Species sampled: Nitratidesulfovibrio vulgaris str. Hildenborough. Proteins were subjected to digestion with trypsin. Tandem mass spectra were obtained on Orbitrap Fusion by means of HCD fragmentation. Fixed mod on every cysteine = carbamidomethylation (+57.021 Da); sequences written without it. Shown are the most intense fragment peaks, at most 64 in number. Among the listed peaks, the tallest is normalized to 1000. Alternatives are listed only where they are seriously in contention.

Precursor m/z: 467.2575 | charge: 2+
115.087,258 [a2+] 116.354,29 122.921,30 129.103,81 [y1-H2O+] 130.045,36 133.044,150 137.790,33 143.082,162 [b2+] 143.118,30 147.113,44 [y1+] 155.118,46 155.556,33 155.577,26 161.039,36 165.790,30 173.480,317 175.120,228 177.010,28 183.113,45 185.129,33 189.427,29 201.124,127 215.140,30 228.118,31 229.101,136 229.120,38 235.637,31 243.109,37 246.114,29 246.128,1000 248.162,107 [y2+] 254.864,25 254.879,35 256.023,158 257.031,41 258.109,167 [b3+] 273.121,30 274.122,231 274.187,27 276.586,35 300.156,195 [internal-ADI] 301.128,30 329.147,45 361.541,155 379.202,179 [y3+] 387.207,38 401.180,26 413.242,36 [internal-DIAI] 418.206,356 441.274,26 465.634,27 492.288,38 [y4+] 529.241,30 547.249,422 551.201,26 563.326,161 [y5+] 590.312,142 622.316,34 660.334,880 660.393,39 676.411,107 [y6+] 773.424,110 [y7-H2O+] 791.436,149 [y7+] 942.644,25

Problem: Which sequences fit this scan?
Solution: AADIAIMTK [99%]

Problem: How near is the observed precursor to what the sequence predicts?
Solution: The theoretical value, m/z 467.2573, yields a relative error of +0.4 ppm.

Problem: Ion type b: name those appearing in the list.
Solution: b2 and b3.

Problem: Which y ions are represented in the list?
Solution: y1, y2, y3, y4, y5, y6 and y7.